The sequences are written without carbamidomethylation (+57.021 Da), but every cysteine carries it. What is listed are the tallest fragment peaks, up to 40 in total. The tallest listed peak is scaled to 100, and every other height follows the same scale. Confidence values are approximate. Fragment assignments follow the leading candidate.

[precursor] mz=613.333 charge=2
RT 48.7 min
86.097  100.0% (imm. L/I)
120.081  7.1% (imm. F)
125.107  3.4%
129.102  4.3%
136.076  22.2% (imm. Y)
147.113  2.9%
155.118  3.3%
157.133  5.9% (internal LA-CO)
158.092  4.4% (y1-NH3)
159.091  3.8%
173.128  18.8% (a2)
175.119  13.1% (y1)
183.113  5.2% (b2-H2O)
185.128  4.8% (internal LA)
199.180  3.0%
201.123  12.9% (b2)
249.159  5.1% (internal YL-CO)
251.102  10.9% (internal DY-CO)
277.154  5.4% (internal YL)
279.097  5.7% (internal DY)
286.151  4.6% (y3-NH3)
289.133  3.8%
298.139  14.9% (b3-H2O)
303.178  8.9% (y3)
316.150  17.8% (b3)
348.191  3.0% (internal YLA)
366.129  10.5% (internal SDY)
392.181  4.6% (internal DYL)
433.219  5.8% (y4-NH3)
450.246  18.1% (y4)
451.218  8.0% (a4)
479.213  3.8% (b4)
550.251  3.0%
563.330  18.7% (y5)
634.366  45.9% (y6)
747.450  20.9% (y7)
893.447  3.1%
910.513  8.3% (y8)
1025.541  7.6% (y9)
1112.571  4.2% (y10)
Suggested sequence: LSDYLAIFGAR
Estimated probability: 99%
Chemical formula: C57H88N14O16 | Calculated mass: 1224.6503 Da | Bonds covered: 9 of 10 | Source protein: Exported protein (VSAL_I1830, B6ENM2) | Residues: 142-152 | Species: Aliivibrio salmonicida | Neutral mass: 1224.651 Da

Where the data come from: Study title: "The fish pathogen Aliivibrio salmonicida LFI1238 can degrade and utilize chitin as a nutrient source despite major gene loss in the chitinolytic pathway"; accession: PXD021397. The sample originates from Aliivibrio salmonicida LFI1238. Sample details: strain: LFI1238; medium: minimal medium with 1% beta-chitin as sole carbon source; time: mid-exponential phase. Protease for the digest: trypsin. Fragmentation by HCD; spectra measured on Q Exactive.